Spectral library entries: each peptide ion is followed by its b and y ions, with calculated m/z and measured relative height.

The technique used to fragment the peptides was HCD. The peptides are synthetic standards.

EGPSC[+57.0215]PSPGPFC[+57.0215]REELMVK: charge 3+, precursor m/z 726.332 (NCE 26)
picco 147.113: 2 y1
picco 187.071: 1 b2
picco 246.181: 1 y2
picco 377.222: 1 y3
picco 490.306: 1 y4
picco 531.187: 4 b5
picco 654.826: 1 y10^2
picco 731.863: 22 y12^2
picco 775.379: 6 y13^2
picco 823.905: 100 y14^2
picco 903.920: 12 y15^2
picco 947.436: 8 y16^2
picco 995.963: 3 y17^2

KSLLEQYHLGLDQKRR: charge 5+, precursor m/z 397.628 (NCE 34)
picco 175.119: 31 y1
picco 216.134: 8 b2
picco 230.161: 2 y3^2
picco 286.176: 4 b5^2
picco 294.190: 56 y4^2
picco 329.218: 48 b3
picco 331.220: 2 y2
picco 351.704: 9 y5^2
picco 374.888: 43 y9^3
picco 408.246: 5 y6^2
picco 428.243: 11 b11^3
picco 429.242: 11 y10^3
picco 436.757: 81 y7^2
picco 442.302: 24 b4
picco 466.586: 22 b12^3
picco 493.299: 100 y8^2
picco 509.272: 24 b13^3
picco 561.828: 49 y9^2
picco 571.345: 4 b5
picco 587.374: 4 y4
picco 643.360: 27 y10^2
picco 699.375: 5 b12^2
picco 707.389: 3 y11^2
picco 872.506: 3 y7

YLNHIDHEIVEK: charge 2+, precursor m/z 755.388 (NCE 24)
picco 147.113: 30 y1
picco 276.155: 57 y2
picco 277.155: 18 b2
picco 375.224: 51 y3
picco 391.198: 11 b3
picco 488.308: 20 y4
picco 511.738: 20 b8^2
picco 528.257: 28 b4
picco 560.293: 31 y9^2
picco 568.280: 39 b9^2
picco 617.315: 100 y10^2
picco 617.814: 99 b10^2
picco 641.341: 40 b5
picco 673.857: 20 y11^2
picco 682.336: 75 b11^2
picco 754.409: 37 y6
picco 869.436: 60 y7
picco 893.426: 11 b7
picco 982.520: 44 y8
picco 1022.469: 25 b8
picco 1119.579: 27 y9
picco 1135.553: 42 b9
picco 1233.622: 14 y10
picco 1234.621: 68 b10
picco 1363.664: 32 b11

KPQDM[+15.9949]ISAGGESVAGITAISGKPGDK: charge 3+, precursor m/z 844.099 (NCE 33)
picco 147.113: 22 y1
picco 226.155: 13 b2
picco 401.227: 19 y8^2
picco 416.214: 100 y4
picco 436.745: 14 y9^2
picco 487.269: 66 y10^2
picco 501.240: 10 b10^2
picco 544.309: 13 y5
picco 565.761: 16 b11^2
picco 601.330: 23 y6
picco 609.277: 23 b12^2
picco 688.362: 75 y7
picco 694.330: 9 b14^2
picco 729.360: 9 b6
picco 801.446: 51 y8
picco 872.484: 40 y9
picco 887.429: 19 b8
picco 944.451: 13 b9
picco 973.531: 52 y10
picco 1001.472: 19 b10
picco 1130.515: 17 b11
picco 1143.637: 33 y12
picco 1214.674: 30 y13

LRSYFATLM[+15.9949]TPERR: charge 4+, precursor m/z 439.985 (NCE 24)
picco 166.114: 1 y2^2
picco 175.119: 3 y1
picco 260.648: 2 b4^2
picco 270.192: 1 b2
picco 279.161: 1 y4^2
picco 306.832: 3 y7^3
picco 329.685: 2 y5^2
picco 331.220: 4 y2
picco 334.182: 3 b5^2
picco 340.515: 8 y8^3
picco 357.224: 2 b3
picco 364.194: 3 y9^3
picco 369.700: 4 b6^2
picco 403.203: 20 y6^2
picco 413.217: 2 y10^3
picco 420.224: 2 b7^2
picco 459.745: 34 y7^2
picco 510.269: 100 y8^2
picco 520.288: 48 b4
picco 528.273: 1 b13^3
picco 545.787: 77 y9^2
picco 548.616: 1 y13^3
picco 557.315: 3 y4
picco 619.322: 7 y10^2
picco 667.356: 24 b5
picco 738.393: 8 b6
picco 822.420: 1 y13^2
picco 839.441: 1 b7

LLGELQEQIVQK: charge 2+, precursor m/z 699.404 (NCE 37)
picco 147.113: 34 y1
picco 227.175: 100 b2
picco 275.171: 54 y2
picco 284.197: 51 b3
picco 374.240: 79 y3
picco 413.239: 38 b4
picco 436.745: 2 y7^2
picco 487.324: 44 y4
picco 493.287: 1 y8^2
picco 526.324: 3 b5
picco 615.382: 26 y5
picco 654.382: 3 b6
picco 744.425: 40 y6
picco 783.425: 3 b7
picco 872.484: 27 y7
picco 911.483: 5 b8
picco 985.568: 24 y8
picco 1024.567: 1 b9
picco 1114.610: 5 y9
picco 1171.632: 37 y10
picco 1284.716: 3 y11

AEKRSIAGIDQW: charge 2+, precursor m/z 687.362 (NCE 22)
picco 205.097: 15 y1
picco 333.156: 38 y2
picco 448.183: 20 y3
picco 463.775: 5 b9^2
picco 485.283: 4 b4
picco 521.288: 33 b10^2
picco 561.267: 4 y4
picco 585.317: 100 b11^2
picco 587.322: 48 y10^2
picco 618.288: 9 y5
picco 685.399: 15 b6
picco 689.325: 8 y6
picco 756.436: 18 b7
picco 813.458: 3 b8
picco 926.542: 43 b9
picco 1041.569: 65 b10
picco 1045.542: 3 y9
picco 1169.627: 13 b11